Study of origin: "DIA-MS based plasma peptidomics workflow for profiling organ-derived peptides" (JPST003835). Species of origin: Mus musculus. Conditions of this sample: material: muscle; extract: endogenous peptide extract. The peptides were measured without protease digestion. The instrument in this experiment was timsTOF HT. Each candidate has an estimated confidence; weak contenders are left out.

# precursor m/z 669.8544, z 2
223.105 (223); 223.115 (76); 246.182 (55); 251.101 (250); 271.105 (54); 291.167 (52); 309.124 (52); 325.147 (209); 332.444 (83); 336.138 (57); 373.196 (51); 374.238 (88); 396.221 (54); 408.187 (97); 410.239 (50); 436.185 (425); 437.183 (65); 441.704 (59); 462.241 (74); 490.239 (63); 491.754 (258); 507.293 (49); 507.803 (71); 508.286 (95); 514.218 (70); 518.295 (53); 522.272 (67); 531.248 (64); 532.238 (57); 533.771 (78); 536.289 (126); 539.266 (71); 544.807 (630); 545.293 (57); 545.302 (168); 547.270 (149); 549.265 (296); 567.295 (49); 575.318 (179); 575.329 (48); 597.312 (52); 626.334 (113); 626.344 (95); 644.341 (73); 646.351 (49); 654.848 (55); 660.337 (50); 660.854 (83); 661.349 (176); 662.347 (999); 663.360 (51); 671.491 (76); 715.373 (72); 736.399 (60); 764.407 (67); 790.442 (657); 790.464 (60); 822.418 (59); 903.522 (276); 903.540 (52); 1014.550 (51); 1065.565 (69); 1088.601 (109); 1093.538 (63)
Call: SYGQLKSGGSQVK
Chance of being right: 99%
Modified residues: none
Theoretical neutral mass: 1337.6939 Da
Error: +0.2 ppm
Matched intensity: 67%
Neutral mass: 1337.694 Da
Order taken from the database: G3-Q4, G9-S10, V12-K13
Fragment ions:
223.105,a(2)
246.182,y(2)
251.101,b(2)
374.238,y(3)
408.187,a(4)
436.185,b(4)
507.293,y(10)-18^2+
518.295,y(5)
531.248,b(5)-18
532.238,b(5)-17
536.289,y(11)-17^2+
544.807,y(11)^2+
547.270,b(11)^2+
549.265,b(5)
575.318,y(6)
626.334,y(12)^2+
644.341,y(7)-18
660.337,b(6)-17
660.854,prec-18^2+
661.349,prec-17^2+
662.347,y(7)
736.399,a(7)
764.407,b(7)
790.442,y(8)
903.522,y(9)
1014.550,y(10)-17
1088.601,y(11)
1093.538,b(11)